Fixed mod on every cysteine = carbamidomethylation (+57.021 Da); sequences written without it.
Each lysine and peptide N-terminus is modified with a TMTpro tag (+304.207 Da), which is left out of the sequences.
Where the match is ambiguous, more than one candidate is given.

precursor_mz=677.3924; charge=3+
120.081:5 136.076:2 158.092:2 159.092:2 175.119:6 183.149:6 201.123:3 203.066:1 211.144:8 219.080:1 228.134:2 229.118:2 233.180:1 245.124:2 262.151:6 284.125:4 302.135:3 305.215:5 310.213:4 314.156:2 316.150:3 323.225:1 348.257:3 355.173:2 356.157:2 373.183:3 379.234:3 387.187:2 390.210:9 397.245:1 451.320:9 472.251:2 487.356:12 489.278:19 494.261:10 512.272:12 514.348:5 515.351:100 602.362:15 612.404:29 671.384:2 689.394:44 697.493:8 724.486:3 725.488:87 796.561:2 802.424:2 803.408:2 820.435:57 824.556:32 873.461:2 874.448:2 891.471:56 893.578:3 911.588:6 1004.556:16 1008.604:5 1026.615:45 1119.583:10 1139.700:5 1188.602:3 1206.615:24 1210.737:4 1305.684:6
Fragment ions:
y1: 175.119
y2: 262.151
y3: 390.210
y4: 489.278
y5: 602.362
y6: 689.394
y7: 820.435
y8: 891.471
y9: 1004.556
y10: 1119.583
y11: 1206.615
y12: 1305.684
b2: 515.351
b3: 612.404
b4: 725.488
b5: 824.556
b6: 911.588
b7: 1026.615
b8: 1139.700
b9: 1210.737
y1-NH3: 158.092
y2-NH3: 245.124
y3-NH3: 373.183
y4-NH3: 472.251
y7-H2O: 802.424
y7-NH3: 803.408
y8-H2O: 873.461
y8-NH3: 874.448
y11-H2O: 1188.602
b6-H2O: 893.578
b7-H2O: 1008.604
a2: 487.356
a4: 697.493
a5: 796.561
precursor-H2O³⁺: 671.384
IP-CO internal: 183.149
SL internal: 201.123
SD internal: 203.066
IP internal: 211.144
MS internal: 219.080
VQ internal: 228.134
DL internal: 229.118
VSD-H2O internal: 284.125
VSD internal: 302.135
PLV internal: 310.213
SDL internal: 316.150
SDLA internal: 387.187
PLVS internal: 397.245
PLVSD internal: 512.272
tag ion: 305.215
Best candidate: PIPLVSDLAMSLVQSR 85% or PLPLVSDLAMSLVQSR 15%
The I/L forms fit the peaks equally well.
Elemental formula: C84[13C]7H157N21[15N]2O26S
Precursor mass error: -0.6 ppm
Matched intensity: 93%
Observed mass: 2029.155 Da
Order not fixed by the main ion series: P1-I2

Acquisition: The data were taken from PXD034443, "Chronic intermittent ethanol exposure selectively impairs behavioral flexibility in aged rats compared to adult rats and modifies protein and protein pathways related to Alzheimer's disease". organism=Rattus norvegicus. Experimental condition: material: hippocampus; time: aged (70 weeks old at start); tmt mix: ethanol gavage and water gavage rats; fraction: 3. Peptides were produced with trypsin as the protease. Analysis was carried out on Q Exactive HF.